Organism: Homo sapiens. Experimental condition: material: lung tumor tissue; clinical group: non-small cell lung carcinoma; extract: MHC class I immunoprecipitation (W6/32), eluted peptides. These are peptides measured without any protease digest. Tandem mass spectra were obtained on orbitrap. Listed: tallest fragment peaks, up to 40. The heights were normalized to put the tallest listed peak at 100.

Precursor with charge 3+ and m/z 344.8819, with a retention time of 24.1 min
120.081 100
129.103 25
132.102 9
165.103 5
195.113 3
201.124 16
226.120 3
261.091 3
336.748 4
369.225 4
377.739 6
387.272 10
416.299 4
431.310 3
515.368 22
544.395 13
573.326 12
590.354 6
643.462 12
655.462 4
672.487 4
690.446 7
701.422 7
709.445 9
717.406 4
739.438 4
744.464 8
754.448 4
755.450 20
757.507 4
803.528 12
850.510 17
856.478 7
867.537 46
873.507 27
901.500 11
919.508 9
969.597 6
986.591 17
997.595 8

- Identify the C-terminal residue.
  L/I = leucine or isoleucine.

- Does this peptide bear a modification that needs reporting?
  No, none.

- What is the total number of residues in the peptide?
  It has 8 residues.

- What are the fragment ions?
  immonium F 120.081; y1 132.102; y3 387.272; y4 515.368; y5 643.462; y6 757.507

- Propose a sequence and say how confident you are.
  FQNKKRVL (0.99)

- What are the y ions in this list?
  y1, y3, y4, y5 and y6.